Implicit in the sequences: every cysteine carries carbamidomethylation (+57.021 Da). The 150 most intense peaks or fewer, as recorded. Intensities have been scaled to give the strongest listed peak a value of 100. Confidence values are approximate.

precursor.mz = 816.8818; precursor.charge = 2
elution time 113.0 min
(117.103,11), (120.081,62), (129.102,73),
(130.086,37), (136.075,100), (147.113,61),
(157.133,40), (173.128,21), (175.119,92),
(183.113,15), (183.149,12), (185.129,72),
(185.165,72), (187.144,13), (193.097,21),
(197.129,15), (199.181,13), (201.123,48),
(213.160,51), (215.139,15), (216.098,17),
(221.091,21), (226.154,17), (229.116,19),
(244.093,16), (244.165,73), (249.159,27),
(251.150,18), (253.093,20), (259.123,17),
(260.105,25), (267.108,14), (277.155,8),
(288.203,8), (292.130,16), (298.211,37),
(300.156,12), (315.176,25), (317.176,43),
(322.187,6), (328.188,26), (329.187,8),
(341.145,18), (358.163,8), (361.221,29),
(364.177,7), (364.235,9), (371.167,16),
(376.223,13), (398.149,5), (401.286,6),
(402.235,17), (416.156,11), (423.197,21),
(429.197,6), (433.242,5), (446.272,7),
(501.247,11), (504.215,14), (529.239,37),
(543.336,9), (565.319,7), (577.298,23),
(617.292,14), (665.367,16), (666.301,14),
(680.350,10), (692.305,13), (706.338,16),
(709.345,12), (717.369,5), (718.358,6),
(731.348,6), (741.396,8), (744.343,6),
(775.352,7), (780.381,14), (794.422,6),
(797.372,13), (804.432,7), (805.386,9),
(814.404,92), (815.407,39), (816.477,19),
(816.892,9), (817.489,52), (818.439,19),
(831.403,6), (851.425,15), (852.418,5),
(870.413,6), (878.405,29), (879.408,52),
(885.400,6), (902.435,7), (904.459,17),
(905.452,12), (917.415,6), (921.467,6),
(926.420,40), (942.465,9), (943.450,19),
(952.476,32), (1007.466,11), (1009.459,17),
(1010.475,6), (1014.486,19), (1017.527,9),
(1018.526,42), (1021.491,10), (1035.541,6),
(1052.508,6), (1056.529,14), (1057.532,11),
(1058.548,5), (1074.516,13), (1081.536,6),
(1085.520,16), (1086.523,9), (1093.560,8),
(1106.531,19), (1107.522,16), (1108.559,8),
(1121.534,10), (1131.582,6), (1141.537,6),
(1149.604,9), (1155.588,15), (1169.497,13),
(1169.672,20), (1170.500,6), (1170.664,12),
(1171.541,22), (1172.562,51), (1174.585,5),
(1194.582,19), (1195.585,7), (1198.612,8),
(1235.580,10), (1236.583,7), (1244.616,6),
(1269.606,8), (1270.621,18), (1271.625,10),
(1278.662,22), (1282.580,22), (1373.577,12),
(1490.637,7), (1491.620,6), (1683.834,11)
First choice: GYAFNQTADFETIR
How sure: 99%
Close rivals: nothing close
Modifications: none | Chemical formula: C73H105N19O24 | Error: -5.5 ppm | Explained intensity: 15% | Observed mass: 1631.749 Da | Stretches of unproven order: G1-Y2, N5-Q6, F10-T12
Annotated peaks: Y immonium = 136.075; y1 = 175.119; F immonium = 120.081; y8 = 952.476; b2 = 221.091; a2 = 193.097; y10 = 1194.582; y5 = 665.367; b3 = 292.130; y7 = 851.425; y6 = 780.381; precursor^2+ = 816.892; y2 = 288.203; y10 M+1 = 1195.585

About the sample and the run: The biological material was derived from Schistosoma mansoni. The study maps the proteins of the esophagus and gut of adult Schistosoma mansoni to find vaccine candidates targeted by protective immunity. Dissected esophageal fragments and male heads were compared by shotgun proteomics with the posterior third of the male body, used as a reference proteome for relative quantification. Conditions of this sample: material: male posterior third (back end); time: adult, 45 days after mouse infection; sex: male. The enzyme used for digestion was trypsin.